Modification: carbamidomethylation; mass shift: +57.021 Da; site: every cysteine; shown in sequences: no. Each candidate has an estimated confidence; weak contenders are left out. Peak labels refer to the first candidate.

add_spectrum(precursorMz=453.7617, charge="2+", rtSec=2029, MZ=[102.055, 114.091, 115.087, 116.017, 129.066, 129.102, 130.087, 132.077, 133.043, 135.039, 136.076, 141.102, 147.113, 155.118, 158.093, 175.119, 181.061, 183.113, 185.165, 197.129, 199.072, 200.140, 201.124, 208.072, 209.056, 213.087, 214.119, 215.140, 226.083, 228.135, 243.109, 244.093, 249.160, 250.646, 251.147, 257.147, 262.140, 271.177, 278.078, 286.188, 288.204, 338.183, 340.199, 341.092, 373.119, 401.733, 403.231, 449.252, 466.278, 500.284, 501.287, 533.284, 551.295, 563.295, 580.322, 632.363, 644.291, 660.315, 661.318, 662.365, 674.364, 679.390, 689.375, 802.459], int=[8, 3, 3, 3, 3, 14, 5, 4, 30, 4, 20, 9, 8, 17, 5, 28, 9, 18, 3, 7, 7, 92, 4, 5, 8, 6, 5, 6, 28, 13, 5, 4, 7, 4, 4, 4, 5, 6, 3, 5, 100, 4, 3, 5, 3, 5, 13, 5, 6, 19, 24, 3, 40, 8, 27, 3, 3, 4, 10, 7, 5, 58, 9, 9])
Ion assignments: 129.102 -> y1-H2O, 130.087 -> y1-NH3, 136.076 -> imm Y, 147.113 -> y1, 200.140 -> a2, 228.135 -> b2, 286.188 -> y2-NH3, 340.199 -> y5 2+, 449.252 -> y3-NH3, 466.278 -> y3, 533.284 -> VNYR internal, 563.295 -> y4-NH3, 580.322 -> y4, 662.365 -> y5-NH3, 679.390 -> y5
Candidate: NIVNYRK, probability 99%
Modified residues: none
Chemical formula: C40H67N13O11
Intensity explained: 35%
Bonds covered: 4 of 6
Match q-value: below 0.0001
Species: Fusobacterium nucleatum
Precursor neutral mass: 905.509 Da
Order taken from the database: N1-I2, Y5-R6

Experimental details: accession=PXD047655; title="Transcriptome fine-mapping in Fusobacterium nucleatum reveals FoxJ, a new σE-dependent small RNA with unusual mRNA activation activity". Taxon: Fusobacterium nucleatum subsp. nucleatum ATCC 23726. Proteolytic enzyme: trypsin. Peptides were fragmented with HCD and the spectra were recorded on Orbitrap Fusion.